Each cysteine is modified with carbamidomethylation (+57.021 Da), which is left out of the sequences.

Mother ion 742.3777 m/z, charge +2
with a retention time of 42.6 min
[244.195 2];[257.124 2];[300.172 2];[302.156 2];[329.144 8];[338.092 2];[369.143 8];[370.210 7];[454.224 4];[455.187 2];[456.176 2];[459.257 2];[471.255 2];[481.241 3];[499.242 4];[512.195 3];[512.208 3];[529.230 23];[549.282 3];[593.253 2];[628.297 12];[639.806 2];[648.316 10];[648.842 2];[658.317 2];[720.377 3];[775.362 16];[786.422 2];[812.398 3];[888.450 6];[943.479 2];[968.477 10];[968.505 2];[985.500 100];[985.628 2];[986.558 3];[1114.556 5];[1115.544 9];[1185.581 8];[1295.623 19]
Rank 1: GIQAEPLFVGHCR
Confidence: 0.99
Elemental formula: C65H102N20O18S
Theoretical neutral mass: 1482.7402 Da
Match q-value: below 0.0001
Observed mass: 1482.741 Da
Ions assigned:
int(QAE)	329.144
b4+	370.210
y3-NH3+	455.187
b5-H2O+	481.241
y4-NH3+	512.208
y4+	529.230
y5+	628.297
y11-H2O++	648.316
y6+	775.362
y7+	888.450
y8-NH3+	968.477
y8+	985.500
y9+	1114.556
y10+	1185.581
y11-H2O+	1295.623

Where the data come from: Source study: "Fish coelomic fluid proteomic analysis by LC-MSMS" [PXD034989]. Digestion: trypsin. Instrument: timsTOF Pro.